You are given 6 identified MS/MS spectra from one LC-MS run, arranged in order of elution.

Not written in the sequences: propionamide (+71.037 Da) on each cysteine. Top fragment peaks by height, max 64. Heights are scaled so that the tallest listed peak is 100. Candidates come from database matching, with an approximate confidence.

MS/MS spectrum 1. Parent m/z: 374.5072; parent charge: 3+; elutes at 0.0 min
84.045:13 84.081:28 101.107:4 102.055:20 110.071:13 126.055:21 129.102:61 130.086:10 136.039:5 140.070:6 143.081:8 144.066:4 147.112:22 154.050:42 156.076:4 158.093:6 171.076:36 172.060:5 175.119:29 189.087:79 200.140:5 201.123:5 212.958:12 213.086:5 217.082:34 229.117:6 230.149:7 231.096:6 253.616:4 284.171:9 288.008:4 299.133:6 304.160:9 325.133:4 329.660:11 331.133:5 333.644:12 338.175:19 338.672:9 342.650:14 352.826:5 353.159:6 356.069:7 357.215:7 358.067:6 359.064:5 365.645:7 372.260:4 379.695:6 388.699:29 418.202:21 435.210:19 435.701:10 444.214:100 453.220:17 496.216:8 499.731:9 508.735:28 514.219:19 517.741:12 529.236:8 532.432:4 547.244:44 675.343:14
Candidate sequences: {"SEETKENER": "99%"}
Formula: C43H72N14O21
Mass error: +0.1 ppm
Bond coverage: 8 of 8
Organism: Bos taurus
Observed mass: 1120.500 Da
Matched peaks: {"84.05": "imm. E-H2O", "84.08": "imm. K-NH3", "101.11": "imm. K", "102.06": "imm. E", "158.09": "y(1)-NH3", "175.12": "y(1)", "189.09": "a(2)", "213.09": "int. ET-H2O", "217.08": "b(2)", "230.15": "int. TK", "231.10": "int. ET", "304.16": "y(2)", "329.66": "y(5)-NH3++", "338.18": "y(5)++", "379.70": "y(6)-H2O++", "388.70": "y(6)++", "418.20": "y(3)", "444.21": "y(7)-H2O++", "453.22": "y(7)++", "508.74": "y(8)-H2O++", "517.74": "y(8)++", "529.24": "y(4)-H2O", "547.24": "y(4)", "675.34": "y(5)"}

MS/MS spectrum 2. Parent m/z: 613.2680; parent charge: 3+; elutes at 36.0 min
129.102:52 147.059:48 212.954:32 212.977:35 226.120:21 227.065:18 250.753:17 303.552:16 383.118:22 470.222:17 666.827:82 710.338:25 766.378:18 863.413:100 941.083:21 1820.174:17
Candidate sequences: {"EDCSPEDKPYIDEAR": "90%"}
Formula: C76H116N20O31S
Mass error: -0.8 ppm
Bond coverage: 4 of 14
Organism: Bos taurus
Observed mass: 1836.782 Da
Matched peaks: {"227.07": "b(2)-H2O", "470.22": "int. PEDK", "666.83": "y(11)++", "710.34": "y(12)++", "766.38": "y(6)", "863.41": "y(7)"}

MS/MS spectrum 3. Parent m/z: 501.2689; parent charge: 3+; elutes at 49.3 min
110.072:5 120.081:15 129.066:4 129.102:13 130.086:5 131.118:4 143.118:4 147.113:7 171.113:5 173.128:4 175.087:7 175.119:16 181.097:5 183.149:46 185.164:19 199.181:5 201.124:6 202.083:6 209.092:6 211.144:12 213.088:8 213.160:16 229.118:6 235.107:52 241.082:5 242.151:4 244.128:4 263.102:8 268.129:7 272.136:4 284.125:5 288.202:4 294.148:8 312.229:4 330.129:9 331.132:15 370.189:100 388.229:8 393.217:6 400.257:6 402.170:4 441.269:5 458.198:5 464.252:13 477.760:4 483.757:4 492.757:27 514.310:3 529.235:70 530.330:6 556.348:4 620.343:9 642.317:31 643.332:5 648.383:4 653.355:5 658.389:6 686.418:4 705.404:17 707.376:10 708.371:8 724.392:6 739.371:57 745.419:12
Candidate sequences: {"VLVEPDAASGVAVM(ox)K": "90%"}
Formula: C65H112N16O22S
Mass error: -0.6 ppm
Bond coverage: 11 of 14
Observed mass: 1500.785 Da
Matched peaks: {"129.10": "y(1)-H2O", "130.09": "y(1)-NH3", "147.11": "y(1)", "185.16": "a(2)", "213.16": "b(2)", "294.15": "y(2)", "312.23": "b(3)", "393.22": "y(3)", "400.26": "y(4)-CH4SO", "441.27": "b(4)", "464.25": "y(4)", "556.35": "y(6)-CH4SO", "620.34": "y(6)", "653.36": "b(6)", "707.38": "y(7)", "724.39": "b(7)"}

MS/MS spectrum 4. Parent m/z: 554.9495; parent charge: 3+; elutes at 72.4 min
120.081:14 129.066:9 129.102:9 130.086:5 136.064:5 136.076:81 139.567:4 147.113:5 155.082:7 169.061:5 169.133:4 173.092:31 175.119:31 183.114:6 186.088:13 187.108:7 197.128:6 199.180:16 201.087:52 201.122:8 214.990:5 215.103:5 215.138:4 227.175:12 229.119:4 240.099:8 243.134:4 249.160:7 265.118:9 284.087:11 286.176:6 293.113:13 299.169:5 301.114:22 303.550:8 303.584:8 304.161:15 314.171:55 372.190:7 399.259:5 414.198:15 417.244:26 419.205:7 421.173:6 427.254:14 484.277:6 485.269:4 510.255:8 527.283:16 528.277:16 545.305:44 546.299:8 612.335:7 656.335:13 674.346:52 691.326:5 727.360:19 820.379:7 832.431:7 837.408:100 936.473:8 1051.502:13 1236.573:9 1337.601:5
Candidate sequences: {"AEIIGQDVYEQLER": "99%"}
Formula: C72H115N19O26
Mass error: +0.4 ppm
Bond coverage: 12 of 13
Organism: Bos taurus
Observed mass: 1661.827 Da
Matched peaks: {"136.08": "imm. Y", "173.09": "a(2)", "175.12": "y(1)", "186.09": "int. GQ", "187.11": "int. DV-CO", "199.18": "int. II-CO", "201.09": "b(2)", "215.10": "int. DV", "215.14": "int. EI-CO", "227.18": "int. II", "243.13": "int. EI", "265.12": "int. YE-CO", "286.18": "a(3)", "293.11": "int. YE", "299.17": "int. IGQ", "301.11": "int. GQD", "304.16": "y(2)", "314.17": "b(3)", "399.26": "a(4)", "414.20": "int. IGQD", "417.24": "y(3)", "419.21": "y(6)++", "421.17": "int. YEQ", "427.25": "b(4)", "484.28": "b(5)", "528.28": "y(4)-NH3", "545.31": "y(4)", "612.34": "b(6)", "656.34": "y(5)-H2O", "674.35": "y(5)", "727.36": "b(7)", "820.38": "y(6)-NH3", "837.41": "y(6)", "936.47": "y(7)", "1051.50": "y(8)", "1236.57": "y(10)"}

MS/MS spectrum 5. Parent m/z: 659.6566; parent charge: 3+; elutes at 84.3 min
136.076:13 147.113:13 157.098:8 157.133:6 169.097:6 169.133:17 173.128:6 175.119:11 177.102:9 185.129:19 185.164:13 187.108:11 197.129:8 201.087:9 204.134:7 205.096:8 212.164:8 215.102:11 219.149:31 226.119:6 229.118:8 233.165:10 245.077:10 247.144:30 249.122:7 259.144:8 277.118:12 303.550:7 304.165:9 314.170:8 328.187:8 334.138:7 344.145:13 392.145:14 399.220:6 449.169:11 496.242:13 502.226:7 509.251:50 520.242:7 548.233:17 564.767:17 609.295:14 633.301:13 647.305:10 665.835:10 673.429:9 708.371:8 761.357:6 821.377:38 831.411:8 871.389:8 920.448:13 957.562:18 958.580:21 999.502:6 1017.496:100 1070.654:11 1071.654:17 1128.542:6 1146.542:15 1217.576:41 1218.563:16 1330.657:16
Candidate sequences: {"VGFEDVIAEPVSTHSFDK": "99%"}
Formula: C89H133N21O30
Mass error: -2.4 ppm
Bond coverage: 12 of 17
Organism: Bos taurus
Observed mass: 1975.948 Da
Matched peaks: {"147.11": "y(1)", "157.10": "b(2)", "157.13": "int. IA-CO", "169.10": "int. VS-H2O", "169.13": "int. PV-CO", "177.10": "int. GF-CO", "185.13": "int. IA", "187.11": "int. VS", "197.13": "int. PV", "201.09": "int. AE", "205.10": "int. GF", "215.10": "int. DV", "245.08": "int. ED", "249.12": "int. FE-CO", "277.12": "int. FE", "304.17": "b(3)", "314.17": "int. IAE", "328.19": "int. DVI", "334.14": "int. GFE", "344.15": "int. EDV", "392.15": "int. FED", "399.22": "int. DVIA", "449.17": "int. GFED", "496.24": "y(4)", "509.25": "y(9)++", "520.24": "a(5)", "548.23": "b(5)", "564.77": "y(10)-H2O++", "609.30": "y(11)++", "633.30": "y(5)", "647.31": "b(6)", "665.84": "y(12)++", "821.38": "y(7)", "831.41": "b(8)", "920.45": "y(8)", "999.50": "y(9)-H2O", "1017.50": "y(9)", "1128.54": "y(10)-H2O", "1146.54": "y(10)", "1217.58": "y(11)", "1330.66": "y(12)"}

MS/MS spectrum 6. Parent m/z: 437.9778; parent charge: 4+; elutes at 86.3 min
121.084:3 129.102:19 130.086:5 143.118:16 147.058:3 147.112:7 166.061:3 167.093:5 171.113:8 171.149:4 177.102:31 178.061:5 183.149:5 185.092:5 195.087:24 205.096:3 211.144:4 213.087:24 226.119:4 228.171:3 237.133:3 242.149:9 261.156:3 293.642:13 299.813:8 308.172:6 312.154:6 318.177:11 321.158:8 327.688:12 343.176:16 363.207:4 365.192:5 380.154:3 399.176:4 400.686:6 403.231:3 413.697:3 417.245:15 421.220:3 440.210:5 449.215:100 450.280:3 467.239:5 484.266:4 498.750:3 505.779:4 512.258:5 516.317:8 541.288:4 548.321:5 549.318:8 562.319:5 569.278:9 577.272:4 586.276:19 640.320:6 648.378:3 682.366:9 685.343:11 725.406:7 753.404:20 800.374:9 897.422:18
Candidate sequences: {"GFGHIGIAVPDVHGACK": "99%"}
Formula: C78H121N23O21S
Mass error: -0.4 ppm
Bond coverage: 13 of 16
Observed mass: 1747.882 Da
Matched peaks: {"129.10": "y(1)-H2O", "130.09": "y(1)-NH3", "143.12": "int. IG-CO", "147.11": "y(1)", "167.09": "int. GH-CO", "171.11": "int. IG", "177.10": "a(2)", "185.09": "int. PD-CO", "195.09": "int. GH", "205.10": "b(2)", "213.09": "int. PD", "237.13": "int. VH", "242.15": "int. GIA", "293.64": "y(5)++", "299.81": "y(8)+++", "308.17": "int. GHI", "312.15": "int. VPD", "321.16": "y(2)", "343.18": "y(6)++", "365.19": "int. GHIG", "399.18": "b(4)", "400.69": "y(7)++", "440.21": "y(8)-H2O++", "449.22": "y(4)", "484.27": "a(5)", "498.75": "y(9)++", "512.26": "b(5)", "541.29": "a(6)", "569.28": "b(6)", "577.27": "int. PDVHGA", "586.28": "y(5)", "682.37": "b(7)", "685.34": "y(6)", "725.41": "a(8)", "753.40": "b(8)", "800.37": "y(7)", "897.42": "y(8)"}

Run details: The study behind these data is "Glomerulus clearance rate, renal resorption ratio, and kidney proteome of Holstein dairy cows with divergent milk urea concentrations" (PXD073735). The biological source of the sample is Bos taurus. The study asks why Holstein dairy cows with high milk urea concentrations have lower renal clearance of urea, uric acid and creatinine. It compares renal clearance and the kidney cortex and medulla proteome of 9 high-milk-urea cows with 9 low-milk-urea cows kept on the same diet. Protease for the digest: trypsin. Spectra were acquired on Q Exactive HF.